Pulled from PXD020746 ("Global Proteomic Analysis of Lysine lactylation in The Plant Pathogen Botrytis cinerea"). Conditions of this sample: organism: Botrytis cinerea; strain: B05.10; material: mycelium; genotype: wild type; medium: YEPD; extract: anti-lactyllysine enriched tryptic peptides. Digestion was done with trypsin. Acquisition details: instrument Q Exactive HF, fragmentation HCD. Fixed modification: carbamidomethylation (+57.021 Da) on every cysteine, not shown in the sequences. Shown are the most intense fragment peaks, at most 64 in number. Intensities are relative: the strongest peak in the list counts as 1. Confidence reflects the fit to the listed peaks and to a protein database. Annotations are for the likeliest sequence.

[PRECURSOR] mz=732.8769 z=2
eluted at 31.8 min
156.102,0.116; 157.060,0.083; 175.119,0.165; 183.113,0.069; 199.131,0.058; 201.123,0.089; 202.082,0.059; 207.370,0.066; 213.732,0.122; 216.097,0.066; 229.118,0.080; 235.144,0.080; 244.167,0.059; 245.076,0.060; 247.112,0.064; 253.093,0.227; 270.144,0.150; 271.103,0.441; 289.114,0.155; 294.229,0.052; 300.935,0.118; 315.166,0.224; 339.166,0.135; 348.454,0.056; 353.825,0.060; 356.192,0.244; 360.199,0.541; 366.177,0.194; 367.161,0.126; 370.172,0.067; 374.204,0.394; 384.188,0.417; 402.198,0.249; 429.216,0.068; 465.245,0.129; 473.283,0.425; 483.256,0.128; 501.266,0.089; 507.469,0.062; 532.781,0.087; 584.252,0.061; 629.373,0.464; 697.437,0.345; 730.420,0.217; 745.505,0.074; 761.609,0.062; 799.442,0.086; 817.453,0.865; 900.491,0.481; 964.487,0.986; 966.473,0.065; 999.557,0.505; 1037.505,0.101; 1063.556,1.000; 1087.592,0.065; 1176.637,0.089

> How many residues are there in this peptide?
15 amino acid residues.

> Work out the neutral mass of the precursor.
It is 1463.739 Da, since (m/z − 1.00728) × 2 gives that value.

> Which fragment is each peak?
ion	m/z
y1	175.119
y3	360.199
y4	473.283
y6	629.373
y7	730.420
y8	817.453
y9	964.487
y10	1063.556
y11	1176.637
b3	202.082
b4	289.114
b5	402.198
b6	501.266
y8-H2O	799.442
y9-CH4SO	900.491
y10-CH4SO	999.557
b4-H2O	271.103
b5-H2O	384.188
b6-H2O	483.256
a5	374.204
internal SI-H2O	183.113
internal SI	201.123
internal VM[Oxidation]	247.112

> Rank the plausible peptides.
GGSSIVM[Oxidation]STGVIGQR
How sure: firm, 99%
Lower-ranked matches: n/a

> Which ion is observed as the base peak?
The ion observed at m/z 1063.556 is y10. It represents the last 10 residues (VMSTGVIGQR), charge 1+.